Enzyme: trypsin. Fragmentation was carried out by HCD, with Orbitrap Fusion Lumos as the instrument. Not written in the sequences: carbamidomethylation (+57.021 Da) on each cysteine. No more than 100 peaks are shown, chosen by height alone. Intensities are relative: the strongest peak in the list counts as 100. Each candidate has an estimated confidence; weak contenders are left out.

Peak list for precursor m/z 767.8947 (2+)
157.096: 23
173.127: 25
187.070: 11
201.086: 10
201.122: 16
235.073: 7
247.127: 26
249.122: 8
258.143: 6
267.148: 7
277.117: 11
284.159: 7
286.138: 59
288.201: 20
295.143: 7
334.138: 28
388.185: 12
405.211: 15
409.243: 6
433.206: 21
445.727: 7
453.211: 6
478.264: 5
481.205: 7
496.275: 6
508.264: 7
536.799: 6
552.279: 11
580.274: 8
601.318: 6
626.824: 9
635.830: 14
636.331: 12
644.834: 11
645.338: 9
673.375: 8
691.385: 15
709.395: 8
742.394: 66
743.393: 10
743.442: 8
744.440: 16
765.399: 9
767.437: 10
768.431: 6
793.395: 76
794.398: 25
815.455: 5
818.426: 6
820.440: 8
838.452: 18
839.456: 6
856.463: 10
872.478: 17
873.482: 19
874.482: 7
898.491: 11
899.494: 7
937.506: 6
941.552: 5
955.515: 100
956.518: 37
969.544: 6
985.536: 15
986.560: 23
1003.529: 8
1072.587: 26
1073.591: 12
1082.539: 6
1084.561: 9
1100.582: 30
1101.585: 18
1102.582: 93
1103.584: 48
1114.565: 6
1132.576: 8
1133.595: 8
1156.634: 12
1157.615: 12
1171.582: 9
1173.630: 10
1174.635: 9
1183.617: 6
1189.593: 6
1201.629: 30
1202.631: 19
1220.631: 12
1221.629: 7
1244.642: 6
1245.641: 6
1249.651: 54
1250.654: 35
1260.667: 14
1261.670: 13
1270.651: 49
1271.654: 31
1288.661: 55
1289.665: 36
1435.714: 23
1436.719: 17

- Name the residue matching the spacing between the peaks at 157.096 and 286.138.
  Difference 129.042, in line with glutamate (E) (residue mass 129.043).

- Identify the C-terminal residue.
  D, that is, aspartate.

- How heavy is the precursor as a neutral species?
  Computed: 1533.775 Da. Method: (m/z − 1.00728) × 2.

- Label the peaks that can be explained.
  247.127  y2+
742.394  y7+
898.491  y8+
955.515  y9+
478.264  y9++
1102.582  y10+
1249.651  y11+
1435.714  y13+
157.096  b2+
286.138  b3+
433.206  b4+
580.274  b5+
793.395  b7+
445.727  b8++
1100.582  b10+
1201.629  b11+
601.318  b11++
1288.661  b12+
644.834  b12++
937.506  y9-H2O+
1183.617  b11-H2O+
1270.651  b12-H2O+
635.830  b12-H2O++
258.143  a3+
405.211  a4+
552.279  a5+
765.399  a7+
1072.587  a10+
1173.630  a11+
1260.667  a12+
173.127  internal SI-CO
187.070  internal GE
201.122  internal SI
249.122  internal EF-CO
267.148  internal FF-CO
277.117  internal EF
295.143  internal FF
334.138  internal GEF
409.243  internal PPLT
481.205  internal GEFF
496.275  internal PPLTS
508.264  internal FFGR
636.331  b12-H2O++ 13C
645.338  b12++ 13C
743.393  y7+ 13C
794.398  b7+ 13C
899.494  y8+ 13C
956.518  y9+ 13C
1073.591  a10+ 13C
1101.585  b10+ 13C
1103.584  y10+ 13C
1174.635  a11+ 13C
1202.631  b11+ 13C
1250.654  y11+ 13C
1261.670  a12+ 13C
1271.654  b12-H2O+ 13C
1289.665  b12+ 13C
1436.719  y13+ 13C

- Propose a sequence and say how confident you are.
  1. VGEFFGRPPLTSID - 99%